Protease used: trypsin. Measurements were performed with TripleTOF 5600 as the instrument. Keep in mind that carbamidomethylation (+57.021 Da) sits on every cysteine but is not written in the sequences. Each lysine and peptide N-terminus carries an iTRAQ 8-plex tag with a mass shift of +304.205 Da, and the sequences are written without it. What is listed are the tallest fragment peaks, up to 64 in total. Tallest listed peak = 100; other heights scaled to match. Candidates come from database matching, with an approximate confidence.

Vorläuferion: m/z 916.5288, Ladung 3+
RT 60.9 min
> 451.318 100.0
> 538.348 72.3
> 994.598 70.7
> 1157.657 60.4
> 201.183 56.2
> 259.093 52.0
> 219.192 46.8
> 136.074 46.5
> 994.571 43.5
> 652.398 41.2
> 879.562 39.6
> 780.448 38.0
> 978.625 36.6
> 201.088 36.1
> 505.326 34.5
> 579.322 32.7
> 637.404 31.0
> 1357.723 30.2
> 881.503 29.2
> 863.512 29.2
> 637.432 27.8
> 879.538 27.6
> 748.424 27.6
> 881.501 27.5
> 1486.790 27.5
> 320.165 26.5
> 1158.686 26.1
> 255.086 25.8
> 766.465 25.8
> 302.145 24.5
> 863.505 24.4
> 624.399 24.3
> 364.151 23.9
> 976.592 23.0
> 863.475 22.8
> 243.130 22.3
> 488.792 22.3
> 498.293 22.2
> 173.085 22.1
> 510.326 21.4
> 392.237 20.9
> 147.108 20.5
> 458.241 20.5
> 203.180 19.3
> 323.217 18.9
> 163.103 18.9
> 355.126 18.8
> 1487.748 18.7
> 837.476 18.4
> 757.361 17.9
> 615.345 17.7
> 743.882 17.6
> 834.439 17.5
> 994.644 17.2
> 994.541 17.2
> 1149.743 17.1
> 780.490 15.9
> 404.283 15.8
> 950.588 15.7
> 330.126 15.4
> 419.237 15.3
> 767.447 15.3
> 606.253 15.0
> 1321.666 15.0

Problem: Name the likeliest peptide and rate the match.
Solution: {"SLFQTLYAEELGLVIEVSK": "99%"}

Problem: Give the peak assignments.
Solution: {"451.32": "y1", "538.35": "y2", "766.47": "y4", "879.54": "y5", "978.63": "y6", "748.42": "y17^3+", "392.24": "b1", "505.33": "b2", "652.40": "b3", "780.45": "b4", "881.50": "b5", "994.60": "b6", "1157.66": "b7", "1357.72": "b9", "1486.79": "b10", "863.51": "b5-H2O", "976.59": "b6-H2O", "624.40": "a3", "330.13": "int(AEE)", "364.15": "int(YAE)", "136.07": "imm(Y)"}